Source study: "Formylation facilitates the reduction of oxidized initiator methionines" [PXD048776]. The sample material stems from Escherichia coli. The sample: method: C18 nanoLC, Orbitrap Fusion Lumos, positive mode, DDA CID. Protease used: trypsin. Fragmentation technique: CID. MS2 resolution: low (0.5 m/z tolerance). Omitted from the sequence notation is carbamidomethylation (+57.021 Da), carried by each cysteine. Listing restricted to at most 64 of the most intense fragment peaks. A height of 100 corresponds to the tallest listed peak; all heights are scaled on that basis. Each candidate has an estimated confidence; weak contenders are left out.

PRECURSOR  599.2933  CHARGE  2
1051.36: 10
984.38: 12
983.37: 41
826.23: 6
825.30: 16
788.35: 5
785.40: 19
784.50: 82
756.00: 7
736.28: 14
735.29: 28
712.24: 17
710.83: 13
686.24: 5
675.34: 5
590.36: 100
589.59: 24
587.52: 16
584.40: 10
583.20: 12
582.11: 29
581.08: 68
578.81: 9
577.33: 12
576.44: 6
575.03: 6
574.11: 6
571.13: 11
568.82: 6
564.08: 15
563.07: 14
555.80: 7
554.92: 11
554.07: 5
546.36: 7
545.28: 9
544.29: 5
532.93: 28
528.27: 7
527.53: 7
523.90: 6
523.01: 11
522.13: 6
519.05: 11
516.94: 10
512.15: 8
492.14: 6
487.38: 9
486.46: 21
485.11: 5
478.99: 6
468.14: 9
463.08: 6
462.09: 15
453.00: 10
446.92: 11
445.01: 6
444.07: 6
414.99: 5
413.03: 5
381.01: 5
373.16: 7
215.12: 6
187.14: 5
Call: DVGTLEAYW(+15.99)K [medium, 75%]; else something else [very low, 25%]
Precursor neutral mass: 1196.572 Da
Marked peaks:
1051.36: 10 b9
984.38: 12 y8 M+1
983.37: 41 y8
826.23: 6 y6 M+1
825.30: 16 y6
788.35: 5 unknown
785.40: 19 unknown
784.50: 82 unknown
756.00: 7 unknown
736.28: 14 unknown
735.29: 28 unknown
712.24: 17 y5
710.83: 13 unknown
686.24: 5 b7
675.34: 5 unknown
590.36: 100 precursor-H2O++
589.59: 24 unknown
587.52: 16 unknown
584.40: 10 unknown
583.20: 12 y4
582.11: 29 unknown
581.08: 68 unknown
578.81: 9 unknown
577.33: 12 unknown
576.44: 6 unknown
575.03: 6 unknown
574.11: 6 unknown
571.13: 11 unknown
568.82: 6 unknown
564.08: 15 unknown
563.07: 14 unknown
555.80: 7 unknown
554.92: 11 unknown
554.07: 5 unknown
546.36: 7 unknown
545.28: 9 unknown
544.29: 5 unknown
532.93: 28 unknown
528.27: 7 unknown
527.53: 7 unknown
523.90: 6 unknown
523.01: 11 unknown
522.13: 6 unknown
519.05: 11 unknown
516.94: 10 unknown
512.15: 8 y3
492.14: 6 y8++
487.38: 9 unknown
486.46: 21 unknown
485.11: 5 unknown
478.99: 6 unknown
468.14: 9 b5-H2O
463.08: 6 unknown
462.09: 15 unknown
453.00: 10 unknown
446.92: 11 unknown
445.01: 6 unknown
444.07: 6 unknown
414.99: 5 unknown
413.03: 5 unknown
381.01: 5 unknown
373.16: 7 b4
215.12: 6 b2
187.14: 5 a2